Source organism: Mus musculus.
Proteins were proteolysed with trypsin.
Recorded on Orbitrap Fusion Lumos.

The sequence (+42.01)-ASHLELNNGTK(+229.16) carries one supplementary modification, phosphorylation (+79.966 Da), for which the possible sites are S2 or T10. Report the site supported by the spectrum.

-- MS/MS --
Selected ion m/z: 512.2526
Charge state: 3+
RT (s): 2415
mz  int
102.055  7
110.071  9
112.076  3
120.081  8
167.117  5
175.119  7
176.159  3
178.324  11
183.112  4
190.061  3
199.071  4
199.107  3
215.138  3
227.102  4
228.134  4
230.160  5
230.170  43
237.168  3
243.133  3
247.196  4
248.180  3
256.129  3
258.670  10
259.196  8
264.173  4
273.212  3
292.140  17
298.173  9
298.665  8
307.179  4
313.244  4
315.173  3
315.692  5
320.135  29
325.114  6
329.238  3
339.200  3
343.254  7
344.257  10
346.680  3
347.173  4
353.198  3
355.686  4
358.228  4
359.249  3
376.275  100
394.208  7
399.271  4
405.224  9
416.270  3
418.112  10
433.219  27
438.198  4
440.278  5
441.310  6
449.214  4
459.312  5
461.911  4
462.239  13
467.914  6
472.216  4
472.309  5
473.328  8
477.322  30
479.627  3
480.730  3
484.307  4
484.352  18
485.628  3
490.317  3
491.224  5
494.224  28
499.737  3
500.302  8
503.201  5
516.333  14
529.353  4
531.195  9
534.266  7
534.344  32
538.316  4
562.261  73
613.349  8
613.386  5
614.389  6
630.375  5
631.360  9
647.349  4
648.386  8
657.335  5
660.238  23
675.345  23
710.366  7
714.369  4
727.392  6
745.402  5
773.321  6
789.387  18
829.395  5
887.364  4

The site of modification is S2; the peptide is (+42.01)-AS(+79.97)HLELNNGTK(+229.16). On the basis of y_2+ at 477.322, y_3+ at 534.344 and b_5+ at 660.238, the site that fits is S2, not T10.

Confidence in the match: confident, 99%
Fragment assignments: [(376.275, "y_1+"), (562.261, "b_5-H3PO4+"), (230.170, "whole tag"), (534.344, "y_3+"), (477.322, "y_2+"), (320.135, "b_3-H3PO4+"), (433.219, "b_4-H3PO4+"), (660.238, "b_5+"), (675.345, "b_6-H3PO4+"), (789.387, "b_7-H3PO4+"), (516.333, "y_3-H2O+"), (418.112, "b_3+"), (258.670, "y_3-H2O++"), (631.360, "y_4-NH3+"), (531.195, "b_4+"), (110.071, "Imm-H"), (648.386, "y_4+"), (102.055, "Imm-E"), (773.321, "b_6+"), (230.160, "y_2-H2O++"), (630.375, "y_4-H2O+"), (315.692, "y_4-H2O++"), (503.201, "a_4+"), (745.402, "y_5-NH3+"), (459.312, "y_2-H2O+"), (228.134, "internal LN"), (887.364, "b_7+"), (243.133, "internal LE"), (215.138, "internal LE-CO"), (359.249, "y_1-NH3+"), (480.730, "b_9-H3PO4++")]